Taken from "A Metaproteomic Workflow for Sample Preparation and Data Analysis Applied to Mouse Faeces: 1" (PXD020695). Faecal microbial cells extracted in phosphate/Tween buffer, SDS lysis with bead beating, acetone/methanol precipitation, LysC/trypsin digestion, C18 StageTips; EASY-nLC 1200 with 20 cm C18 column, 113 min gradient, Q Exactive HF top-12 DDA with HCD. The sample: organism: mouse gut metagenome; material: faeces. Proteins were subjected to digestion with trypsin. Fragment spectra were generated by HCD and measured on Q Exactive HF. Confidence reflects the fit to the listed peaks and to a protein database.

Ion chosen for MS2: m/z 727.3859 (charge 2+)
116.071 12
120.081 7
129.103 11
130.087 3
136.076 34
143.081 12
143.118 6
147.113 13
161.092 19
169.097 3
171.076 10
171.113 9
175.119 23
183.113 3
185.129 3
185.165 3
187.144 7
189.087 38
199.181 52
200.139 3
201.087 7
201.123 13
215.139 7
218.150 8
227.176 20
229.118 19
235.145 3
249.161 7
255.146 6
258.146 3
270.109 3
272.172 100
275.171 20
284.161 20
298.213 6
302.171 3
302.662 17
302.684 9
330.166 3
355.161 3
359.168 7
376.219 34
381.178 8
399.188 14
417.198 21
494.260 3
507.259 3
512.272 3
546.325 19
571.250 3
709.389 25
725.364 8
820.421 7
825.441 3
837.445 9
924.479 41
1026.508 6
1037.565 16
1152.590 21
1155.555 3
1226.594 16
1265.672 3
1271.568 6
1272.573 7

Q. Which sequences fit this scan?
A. STIDLSQYGITGAK, 99%

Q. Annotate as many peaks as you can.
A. 147.11 -> y1; 218.15 -> y2; 275.17 -> y3; 376.22 -> y4; 546.33 -> y6; 709.39 -> y7; 837.45 -> y8; 924.48 -> y9; 1037.57 -> y10; 1152.59 -> y11; 1265.67 -> y12; 189.09 -> b2; 302.17 -> b3; 417.20 -> b4; 129.10 -> y1-H2O; 130.09 -> y1-NH3; 200.14 -> y2-H2O; 201.12 -> y2-NH3; 258.15 -> y3-NH3; 820.42 -> y8-NH3; 171.08 -> b2-H2O; 284.16 -> b3-H2O; 399.19 -> b4-H2O; 512.27 -> b5-H2O; 161.09 -> a2; 143.12 -> int. GI-CO; 171.11 -> int. GI; 187.14 -> int. TI-CO; 215.14 -> int. TI; 229.12 -> int. ID; 330.17 -> int. TID; 136.08 -> immonium Y

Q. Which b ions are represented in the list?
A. b2, b3 and b4.

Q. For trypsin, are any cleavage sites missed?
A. There are none.

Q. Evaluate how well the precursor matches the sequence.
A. Error +7.7 ppm vs. calculated m/z 727.3803.

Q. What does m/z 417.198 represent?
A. m/z 417.198 represents b4, namely the first 4 residues (STID), charge 1+.